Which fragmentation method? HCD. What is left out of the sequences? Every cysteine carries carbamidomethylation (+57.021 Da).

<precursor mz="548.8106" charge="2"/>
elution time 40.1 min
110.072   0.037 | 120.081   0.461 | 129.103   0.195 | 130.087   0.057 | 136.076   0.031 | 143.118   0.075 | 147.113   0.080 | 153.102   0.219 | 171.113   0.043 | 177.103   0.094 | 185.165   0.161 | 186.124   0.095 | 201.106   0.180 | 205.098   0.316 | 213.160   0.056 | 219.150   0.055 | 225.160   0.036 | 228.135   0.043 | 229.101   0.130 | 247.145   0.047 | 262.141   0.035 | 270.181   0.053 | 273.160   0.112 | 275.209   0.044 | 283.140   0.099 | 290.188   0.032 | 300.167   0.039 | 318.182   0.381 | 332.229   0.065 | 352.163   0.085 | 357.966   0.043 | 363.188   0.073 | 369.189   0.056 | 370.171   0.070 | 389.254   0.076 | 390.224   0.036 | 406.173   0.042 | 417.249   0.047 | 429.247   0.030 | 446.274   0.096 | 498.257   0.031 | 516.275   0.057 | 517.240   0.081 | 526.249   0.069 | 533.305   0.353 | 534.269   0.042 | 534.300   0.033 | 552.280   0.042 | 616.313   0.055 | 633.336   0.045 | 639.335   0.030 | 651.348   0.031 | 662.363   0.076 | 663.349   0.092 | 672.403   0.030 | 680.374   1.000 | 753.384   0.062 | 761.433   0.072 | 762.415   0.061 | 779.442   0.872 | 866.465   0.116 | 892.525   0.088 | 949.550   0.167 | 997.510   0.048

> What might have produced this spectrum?
FGIVFSNGKK
Estimated confidence: very high, 99%

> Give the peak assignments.
  120.081 immonium F
  129.103 y1-H2O
  130.087 y1-NH3
  143.118 internal GI-CO
  147.113 y1
  171.113 internal GI
  177.103 a2
  185.165 internal IV-CO
  186.124 internal GK
  205.098 b2
  213.160 internal IV
  219.150 internal VF-CO
  247.145 internal VF
  270.181 internal GIV
  275.209 y2
  290.188 a3
  300.167 internal NGK
  318.182 b3
  332.229 y3
  389.254 a4
  390.224 y7^2
  406.173 internal FSNG
  417.249 b4
  429.247 y4-NH3
  446.274 y4
  516.275 y5-NH3
  533.305 y5
  633.336 b6-H2O
  651.348 b6
  662.363 y6-H2O
  663.349 y6-NH3
  680.374 y6
  761.433 y7-H2O
  762.415 y7-NH3
  779.442 y7
  892.525 y8
  949.550 y9